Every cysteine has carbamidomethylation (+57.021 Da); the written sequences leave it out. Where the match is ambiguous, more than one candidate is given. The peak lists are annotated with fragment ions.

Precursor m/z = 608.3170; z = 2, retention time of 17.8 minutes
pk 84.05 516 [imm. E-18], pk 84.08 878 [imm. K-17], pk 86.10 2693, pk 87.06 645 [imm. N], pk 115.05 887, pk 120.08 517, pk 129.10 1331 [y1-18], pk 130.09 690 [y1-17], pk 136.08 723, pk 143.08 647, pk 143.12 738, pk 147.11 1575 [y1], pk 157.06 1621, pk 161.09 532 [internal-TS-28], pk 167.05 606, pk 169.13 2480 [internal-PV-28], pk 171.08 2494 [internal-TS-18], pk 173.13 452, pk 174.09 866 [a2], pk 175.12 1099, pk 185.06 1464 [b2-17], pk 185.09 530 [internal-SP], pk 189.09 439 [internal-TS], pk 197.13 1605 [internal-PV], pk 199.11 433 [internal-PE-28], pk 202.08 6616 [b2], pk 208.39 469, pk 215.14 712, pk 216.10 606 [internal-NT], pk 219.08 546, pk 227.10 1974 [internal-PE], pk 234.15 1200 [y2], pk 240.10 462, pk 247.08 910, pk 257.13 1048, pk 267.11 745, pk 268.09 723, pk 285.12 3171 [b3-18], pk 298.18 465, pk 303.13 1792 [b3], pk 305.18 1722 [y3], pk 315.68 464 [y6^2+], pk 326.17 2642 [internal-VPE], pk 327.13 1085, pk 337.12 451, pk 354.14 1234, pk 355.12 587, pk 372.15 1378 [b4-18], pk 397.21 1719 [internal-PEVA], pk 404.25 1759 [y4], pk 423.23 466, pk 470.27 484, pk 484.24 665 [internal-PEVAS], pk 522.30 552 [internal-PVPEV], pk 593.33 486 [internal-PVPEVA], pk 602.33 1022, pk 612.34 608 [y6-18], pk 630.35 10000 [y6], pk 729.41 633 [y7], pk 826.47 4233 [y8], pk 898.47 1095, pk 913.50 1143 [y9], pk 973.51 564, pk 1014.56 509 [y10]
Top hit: SNTSPVPEVASK [secure]
Mods: none
Elemental formula: C51H86N14O20
Precursor mass error: +4.2 ppm
Intensity explained: 72%
Cleavages seen: 9 of 11
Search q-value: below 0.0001
Organism: Felis catus
Order taken from the database: S1-N2, P7-E8

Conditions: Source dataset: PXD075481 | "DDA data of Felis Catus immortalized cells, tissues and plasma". The sample was taken from Felis catus. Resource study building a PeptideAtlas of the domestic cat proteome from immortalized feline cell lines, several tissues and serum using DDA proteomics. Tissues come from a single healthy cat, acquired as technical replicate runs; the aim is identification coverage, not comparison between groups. The sample: material: brain tissue; health: healthy. The protein sample was treated with trypsin for digestion. Peptides were fragmented with HCD and the spectra were recorded on Q Exactive HF.